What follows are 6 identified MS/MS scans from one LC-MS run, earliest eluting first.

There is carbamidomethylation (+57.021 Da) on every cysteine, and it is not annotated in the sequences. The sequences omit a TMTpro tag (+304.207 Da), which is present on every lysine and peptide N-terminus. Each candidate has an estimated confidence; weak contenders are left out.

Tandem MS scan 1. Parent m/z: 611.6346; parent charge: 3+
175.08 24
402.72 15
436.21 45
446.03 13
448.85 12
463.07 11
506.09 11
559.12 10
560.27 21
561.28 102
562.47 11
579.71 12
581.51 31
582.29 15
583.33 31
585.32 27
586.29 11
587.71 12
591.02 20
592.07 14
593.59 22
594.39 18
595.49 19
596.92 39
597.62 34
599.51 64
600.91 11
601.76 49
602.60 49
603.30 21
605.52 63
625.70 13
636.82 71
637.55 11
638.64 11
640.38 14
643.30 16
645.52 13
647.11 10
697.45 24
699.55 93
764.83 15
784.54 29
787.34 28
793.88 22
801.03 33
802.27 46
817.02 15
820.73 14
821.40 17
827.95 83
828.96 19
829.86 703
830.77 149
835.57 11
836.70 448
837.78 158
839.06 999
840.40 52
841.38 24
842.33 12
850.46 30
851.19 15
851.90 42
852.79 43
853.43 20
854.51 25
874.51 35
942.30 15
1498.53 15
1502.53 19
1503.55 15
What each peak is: 175.08: y1+ +R | 561.28: y5+ | 597.62: y12++ | 699.55: y14++ +FG | 436.21: b1+ +M | 583.33: b2+ +F | 697.45: b4+ +GG | 784.54: b5+ +S | 636.82: b10++ | 829.86: b14++ | 787.34: y7-NH3+ | 562.47: y5+ iso1
Interpretation: MFGGSGTSSRPSSN[Deamidated]R (95%)
Modifications: deamidation on N14; Calculated monoisotopic mass: 1831.8808 Da; Intensity explained: 28%; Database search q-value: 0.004; From protein: Vimentin (Vim, P20152); Location: 14-28; Neutral mass: 1831.882 Da

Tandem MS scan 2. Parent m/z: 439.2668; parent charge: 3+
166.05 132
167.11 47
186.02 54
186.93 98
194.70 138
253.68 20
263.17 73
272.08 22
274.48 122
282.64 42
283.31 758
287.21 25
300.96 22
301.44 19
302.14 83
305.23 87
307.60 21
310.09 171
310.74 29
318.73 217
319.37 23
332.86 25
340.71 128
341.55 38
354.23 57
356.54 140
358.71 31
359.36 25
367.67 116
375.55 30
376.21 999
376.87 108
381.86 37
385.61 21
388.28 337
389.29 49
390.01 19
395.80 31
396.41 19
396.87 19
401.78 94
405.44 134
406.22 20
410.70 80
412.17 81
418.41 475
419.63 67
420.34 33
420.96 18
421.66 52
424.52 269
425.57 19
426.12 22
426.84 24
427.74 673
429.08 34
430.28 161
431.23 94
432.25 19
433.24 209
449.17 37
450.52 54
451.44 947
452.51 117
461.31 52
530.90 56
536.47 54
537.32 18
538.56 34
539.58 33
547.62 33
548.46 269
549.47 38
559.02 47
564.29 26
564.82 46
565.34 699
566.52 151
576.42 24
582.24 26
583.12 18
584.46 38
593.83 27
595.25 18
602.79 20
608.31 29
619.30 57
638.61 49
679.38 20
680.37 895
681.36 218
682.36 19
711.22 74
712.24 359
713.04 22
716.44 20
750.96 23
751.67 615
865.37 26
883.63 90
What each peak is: 451.44: y1+ +K | 680.37: y4+ +GGD | 340.71: y4++ | 751.67: y5+ +A | 418.41: b1+ +I | 565.34: b2+ +F | 424.52: b6-H2O++ | 376.21: y5++ or b5++ | 452.51: y1+ iso1 | 681.36: y4+ iso1
Interpretation: IFAGGDK (90%)
Modifications: only the fixed ones; Calculated monoisotopic mass: 1314.7793 Da; Intensity explained: 43%; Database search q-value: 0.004; From protein: Neuronal growth regulator 1 (Negr1, Q80Z24); Location: 72-78; Neutral mass: 1314.779 Da; Peptide ends: one end was not made by the enzyme

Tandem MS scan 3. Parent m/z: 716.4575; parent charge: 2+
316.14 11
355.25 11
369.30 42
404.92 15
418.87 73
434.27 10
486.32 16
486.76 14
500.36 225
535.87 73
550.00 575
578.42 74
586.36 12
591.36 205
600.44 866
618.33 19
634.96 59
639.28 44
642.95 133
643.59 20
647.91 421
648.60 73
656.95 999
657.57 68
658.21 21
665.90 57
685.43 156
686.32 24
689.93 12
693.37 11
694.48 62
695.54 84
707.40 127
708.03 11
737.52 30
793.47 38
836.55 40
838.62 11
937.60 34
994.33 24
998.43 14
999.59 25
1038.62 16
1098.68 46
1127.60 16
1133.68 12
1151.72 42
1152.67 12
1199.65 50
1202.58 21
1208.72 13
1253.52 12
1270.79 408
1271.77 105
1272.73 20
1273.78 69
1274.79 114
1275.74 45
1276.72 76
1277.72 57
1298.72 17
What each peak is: 695.54: y6+ | 737.52: b1+ +K | 836.55: b2+ +V | 999.59: b3+ +Y | 1098.68: b4+ +V | 550.00: b4++ | 1199.65: b5+ +T | 600.44: b5++ | 656.95: b6++ +L | 578.42: y5-H2O+ | 591.36: b5-H2O++ | 647.91: b6-H2O++ | 707.40: precursor-H2O++
Interpretation: KVYVTLT (99%)
Modifications: only the fixed ones; Calculated monoisotopic mass: 1430.8994 Da; Intensity explained: 59%; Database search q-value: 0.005; From protein: S-arrestin (Sag, P20443); Location: 57-63; Neutral mass: 1430.900 Da; Peptide ends: one end was not made by the enzyme

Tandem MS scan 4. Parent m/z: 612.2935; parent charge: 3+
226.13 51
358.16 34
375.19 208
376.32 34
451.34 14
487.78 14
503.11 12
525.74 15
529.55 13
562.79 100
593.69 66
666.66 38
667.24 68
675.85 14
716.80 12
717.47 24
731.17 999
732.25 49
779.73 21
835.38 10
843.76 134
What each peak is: 375.19: y3+ +PQM | 593.69: b7++ | 667.24: b8++ +F | 731.17: b9++ +Q | 779.73: b10++ +P | 843.76: b11++ +Q | 358.16: y3-NH3+ | 376.32: y3+ iso1
Interpretation: HWNEWGAFQPQM (99%)
Modifications: only the fixed ones; Calculated monoisotopic mass: 1833.8582 Da; Intensity explained: 81%; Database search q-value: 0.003; From protein: Beta-crystallin B1 (Crybb1, Q9WVJ5); Location: 213-224; Neutral mass: 1833.859 Da; Peptide ends: one end was not made by the enzyme

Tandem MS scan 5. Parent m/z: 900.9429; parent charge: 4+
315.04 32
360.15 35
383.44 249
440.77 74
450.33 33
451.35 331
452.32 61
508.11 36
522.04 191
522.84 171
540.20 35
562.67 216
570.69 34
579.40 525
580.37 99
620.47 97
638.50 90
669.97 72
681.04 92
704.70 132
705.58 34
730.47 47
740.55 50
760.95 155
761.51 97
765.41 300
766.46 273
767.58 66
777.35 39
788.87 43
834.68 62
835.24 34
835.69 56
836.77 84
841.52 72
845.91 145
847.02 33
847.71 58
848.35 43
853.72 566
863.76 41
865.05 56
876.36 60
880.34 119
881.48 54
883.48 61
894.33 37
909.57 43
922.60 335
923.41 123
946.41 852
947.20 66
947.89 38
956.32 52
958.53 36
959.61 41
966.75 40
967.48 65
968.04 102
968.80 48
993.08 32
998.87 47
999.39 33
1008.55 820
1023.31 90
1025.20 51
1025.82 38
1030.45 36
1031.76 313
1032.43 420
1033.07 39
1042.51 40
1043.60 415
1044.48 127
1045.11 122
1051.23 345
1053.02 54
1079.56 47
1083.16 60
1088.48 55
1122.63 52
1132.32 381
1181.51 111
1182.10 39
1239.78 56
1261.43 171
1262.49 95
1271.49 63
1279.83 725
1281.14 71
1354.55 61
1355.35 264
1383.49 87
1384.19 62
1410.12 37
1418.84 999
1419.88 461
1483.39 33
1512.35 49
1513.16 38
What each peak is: 451.35: y1+ +K | 579.40: y2+ +Q | 765.41: y3+ +W | 383.44: y3++ | 1032.43: y14++ | 1088.48: y15++ +I | 1132.32: y16++ +S | 1181.51: y17++ +V | 1279.83: y19++ +PV | 638.50: b3+ +SFV | 1043.60: b6+ +QNY | 1239.78: b8+ +PV | 845.91: b12++ | 1025.20: b15++ +DPF | 1261.43: b19++ | 1383.49: b21++ +WG | 1418.84: b22++ +A | 1122.63: b7-H2O+ | 620.47: b3-H2O+ or b8++ | 452.32: y1+ iso1 | 580.37: y2+ iso1 | 1044.48: b6+ iso1
Interpretation: SFVQNYPVVSIEDPFDQDDWGAWQK and a sodium ion in place of a proton (+21.982 Da), position not fixed by the fragments (90%)
From protein: Alpha-enolase (Eno1, P17182); Location: 282-306; Neutral mass: 3599.742 Da

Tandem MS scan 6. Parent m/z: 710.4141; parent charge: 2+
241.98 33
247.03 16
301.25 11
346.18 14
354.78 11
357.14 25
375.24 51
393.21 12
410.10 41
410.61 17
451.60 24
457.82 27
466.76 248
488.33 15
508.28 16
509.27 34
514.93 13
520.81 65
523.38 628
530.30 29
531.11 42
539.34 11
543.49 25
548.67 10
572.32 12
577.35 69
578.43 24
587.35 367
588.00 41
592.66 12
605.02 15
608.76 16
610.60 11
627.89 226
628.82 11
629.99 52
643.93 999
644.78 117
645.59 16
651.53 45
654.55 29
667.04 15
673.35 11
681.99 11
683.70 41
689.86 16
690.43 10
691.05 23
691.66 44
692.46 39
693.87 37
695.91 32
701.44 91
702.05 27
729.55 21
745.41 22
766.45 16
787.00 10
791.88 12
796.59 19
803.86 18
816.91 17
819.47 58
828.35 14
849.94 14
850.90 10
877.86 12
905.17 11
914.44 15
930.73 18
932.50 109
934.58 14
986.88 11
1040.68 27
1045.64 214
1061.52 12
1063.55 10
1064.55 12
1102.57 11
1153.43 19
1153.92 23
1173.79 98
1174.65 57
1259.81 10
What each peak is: 375.24: y3+ +QID | 729.55: y6+ +QLL | 819.47: b4+ | 932.50: b5+ +L | 1045.64: b6+ +L | 1173.79: b7+ +Q | 357.14: y3-H2O+ | 701.44: precursor-H2O++ | 1174.65: b7+ iso1
Interpretation: CILQLLQID (90%)
Modifications: only the fixed ones; Calculated monoisotopic mass: 1418.8128 Da; Intensity explained: 15%; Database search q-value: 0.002; From protein: Branched-chain-amino-acid aminotransferase, cytosolic (Bcat1, P24288); Location: 140-148; Neutral mass: 1418.814 Da; Peptide ends: one end was not made by the enzyme

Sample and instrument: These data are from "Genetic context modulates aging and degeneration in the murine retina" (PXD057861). Source organism: Mus musculus. Sample conditions: material: retina; mixed conditions: nine mouse strains at 4, 12 and 18 months, both sexes, plus pooled carrier channel. The proteins were cleaved with trypsin. Fragment spectra were generated by CID and measured on Orbitrap Eclipse. The fragment scans are low resolution (about ±0.5 m/z).